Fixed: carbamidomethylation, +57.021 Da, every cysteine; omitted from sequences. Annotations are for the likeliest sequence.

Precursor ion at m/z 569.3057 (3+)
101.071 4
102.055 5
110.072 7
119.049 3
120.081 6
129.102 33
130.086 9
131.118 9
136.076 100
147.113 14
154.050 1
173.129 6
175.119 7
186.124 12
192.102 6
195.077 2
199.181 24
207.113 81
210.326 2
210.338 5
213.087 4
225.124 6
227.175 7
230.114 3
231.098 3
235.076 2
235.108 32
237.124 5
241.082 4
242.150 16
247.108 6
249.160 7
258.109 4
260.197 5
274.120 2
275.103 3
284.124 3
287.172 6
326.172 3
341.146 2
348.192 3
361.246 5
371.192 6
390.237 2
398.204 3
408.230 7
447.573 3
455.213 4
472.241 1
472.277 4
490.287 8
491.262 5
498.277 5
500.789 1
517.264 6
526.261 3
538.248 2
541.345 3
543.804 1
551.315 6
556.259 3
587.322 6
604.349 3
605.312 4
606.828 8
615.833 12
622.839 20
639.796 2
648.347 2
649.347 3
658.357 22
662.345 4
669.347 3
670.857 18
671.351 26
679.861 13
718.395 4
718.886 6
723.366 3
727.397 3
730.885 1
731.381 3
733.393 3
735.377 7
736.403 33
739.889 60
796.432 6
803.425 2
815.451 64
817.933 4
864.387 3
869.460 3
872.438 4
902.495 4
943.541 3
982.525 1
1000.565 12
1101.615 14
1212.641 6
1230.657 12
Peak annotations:
147.113 → y_1
260.197 → y_2
361.246 → y_3
490.287 → y_4
605.312 → y_5
718.395 → y_6
815.451 → y_7
408.230 → y_7 2+
943.541 → y_8
472.277 → y_8 2+
1000.565 → y_9
500.789 → y_9 2+
551.315 → y_10 2+
1230.657 → y_11
615.833 → y_11 2+
679.861 → y_12 2+
736.403 → y_13 2+
817.933 → y_14 2+
235.108 → b_2
348.192 → b_3
129.102 → y_1-H2O
130.086 → y_1-NH3
1212.641 → y_11-H2O
606.828 → y_11-H2O 2+
670.857 → y_12-H2O 2+
671.351 → y_12-NH3 2+
727.397 → y_13-H2O 2+
207.113 → a_2
186.124 → int(GK)
213.087 → int(ET-H2O)
230.114 → int(QE-CO)
231.098 → int(ET)
242.150 → int(LQ)
258.109 → int(QE)
287.172 → int(TGK)
326.172 → int(PLD)
371.192 → int(LQE)
455.213 → int(PLDE)
472.241 → int(LQET)
556.259 → int(PLDET)
669.347 → int(PLDETL)
101.071 → immonium Q
102.055 → immonium E
136.076 → immonium Y
Peptide matches: {"AYLQETGKPLDETLK": "99%"}
Molecular formula: C76H124N18O26 | Calculated mass: 1704.8934 Da | Precursor error: +1.1 ppm | Explained intensity: 64% | Bonds covered: 14 of 14 | Protein match: Annexin A1 (ANXA1, P04083) | Residues: 83-97 | Taxon: Homo sapiens | Neutral mass: 1704.895 Da | Order not shown by the fragments: none

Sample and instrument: Sample: Homo sapiens. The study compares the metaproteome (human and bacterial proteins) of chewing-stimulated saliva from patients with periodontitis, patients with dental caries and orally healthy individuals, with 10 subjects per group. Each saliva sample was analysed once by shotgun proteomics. Sample details: material: stimulated saliva; extract: LysC and trypsin digest; method: nano-LC C18 reversed phase, Q Exactive HF, top12 DDA HCD. For these spectra the fragmentation method was HCD.